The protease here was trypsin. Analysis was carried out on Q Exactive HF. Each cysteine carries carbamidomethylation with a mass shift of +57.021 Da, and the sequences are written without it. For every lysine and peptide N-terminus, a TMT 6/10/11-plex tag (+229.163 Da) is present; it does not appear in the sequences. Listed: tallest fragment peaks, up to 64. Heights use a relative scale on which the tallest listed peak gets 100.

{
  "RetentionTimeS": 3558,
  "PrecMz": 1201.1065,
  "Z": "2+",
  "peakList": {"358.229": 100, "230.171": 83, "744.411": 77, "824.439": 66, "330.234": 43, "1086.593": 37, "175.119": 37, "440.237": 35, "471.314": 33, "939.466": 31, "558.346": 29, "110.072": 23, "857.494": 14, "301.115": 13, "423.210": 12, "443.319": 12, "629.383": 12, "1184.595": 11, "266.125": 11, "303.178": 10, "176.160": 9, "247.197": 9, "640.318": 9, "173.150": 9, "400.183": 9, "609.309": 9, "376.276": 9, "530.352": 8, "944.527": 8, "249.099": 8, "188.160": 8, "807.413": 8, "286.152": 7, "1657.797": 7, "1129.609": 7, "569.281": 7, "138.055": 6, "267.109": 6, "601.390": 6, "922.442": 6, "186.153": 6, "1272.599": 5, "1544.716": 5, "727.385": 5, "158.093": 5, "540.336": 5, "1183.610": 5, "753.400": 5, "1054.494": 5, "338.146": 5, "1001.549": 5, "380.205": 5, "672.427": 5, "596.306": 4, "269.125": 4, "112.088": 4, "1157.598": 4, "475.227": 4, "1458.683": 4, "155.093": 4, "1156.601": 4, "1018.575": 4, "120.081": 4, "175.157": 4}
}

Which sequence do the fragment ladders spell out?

The precursor ion at m/z 1201.1065 carries charge 2+, so its neutral mass is 2400.198 Da.

Beginning at water plus a proton (19.018), read the y ions from the C-terminus:
y1 175.119: +156.101 = R
y2 303.178: +128.059 = Q
y3 440.237: +137.059 = H
y4 569.281: +129.044 = E
y5 640.318: +71.037 = A
y6 753.400: +113.082 = L/I
y7 824.439: +71.039 = A
y8 939.466: +115.027 = D
y9 1054.494: +115.028 = D
y11 1272.599: +218.105 = a gap that could be A + F
y? 1544.716: +272.117 = a gap (residues unknown)
y? 1657.797: +113.081 = L/I
Step from the last y ion to MH+: 743.41 = a gap (residues unknown)

b fragments, read from the N-terminus, starting with one proton (1.007):
b1 358.229: +357.222 = Q with the terminal +229.16
b2 471.314: +113.085 = L/I
b3 558.346: +87.032 = S
b4 629.383: +71.037 = A
b5 744.411: +115.028 = D
b6 857.494: +113.083 = L/I
b7 944.527: +87.033 = S
b8 1001.549: +57.022 = G
b9 1129.609: +128.060 = Q

From these steps alone: QLSADLSGQ(218.105 Da)DDALAEHQR. L = Leu or Ile.

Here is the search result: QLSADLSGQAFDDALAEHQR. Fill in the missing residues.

218.105 Da is AF, whose residues add up to 218.106.
Peptide mass: 2400.187 Da (calculated).

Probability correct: 99%
Assignments: imm. H at 110.072; imm. R-NH3 at 112.088; imm. F at 120.081; y(1)-NH3 at 158.093; y(1) at 175.119; tag ion at 230.171; int EH-H2O at 249.099; int HQ at 266.125; int EH at 267.109; y(2)-NH3 at 286.152; y(2) at 303.178; a(1) at 330.234; int AEH at 338.146; b(1) at 358.229; y(3)-NH3 at 423.210; y(3) at 440.237; a(2) at 443.319; b(2) at 471.314; a(3) at 530.352; b(3)-H2O at 540.336; b(3) at 558.346; y(4) at 569.281; a(4) at 601.390; b(4) at 629.383; y(5) at 640.318; b(5)-NH3 at 727.385; b(5) at 744.411; y(6) at 753.400; y(7)-NH3 at 807.413; y(7) at 824.439; b(6) at 857.494; y(17)++ at 922.442; y(8) at 939.466; b(7) at 944.527; b(8) at 1001.549; y(9) at 1054.494; b(9) at 1129.609; b(10)-NH3 at 1183.610; y(11) at 1272.599; y(14) at 1544.716; y(15) at 1657.797